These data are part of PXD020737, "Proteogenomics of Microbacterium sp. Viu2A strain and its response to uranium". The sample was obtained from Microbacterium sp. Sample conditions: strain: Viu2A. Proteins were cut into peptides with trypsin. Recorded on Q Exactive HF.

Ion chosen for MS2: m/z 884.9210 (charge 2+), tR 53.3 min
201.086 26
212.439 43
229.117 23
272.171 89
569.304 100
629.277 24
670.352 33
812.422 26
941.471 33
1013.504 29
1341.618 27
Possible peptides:
#1 DIAEAEQAEAATPAEPR | 0.90
PTMs: none
Calculated mass: 1767.8275 Da
Precursor error: -0.0 ppm
Matched intensity: 78%
Bonds covered: 7 of 16
What each peak is:
272.171  y2
569.304  y5
670.352  y6
812.422  y8
941.471  y9
229.117  b2
629.277  b6
201.086  int(AE)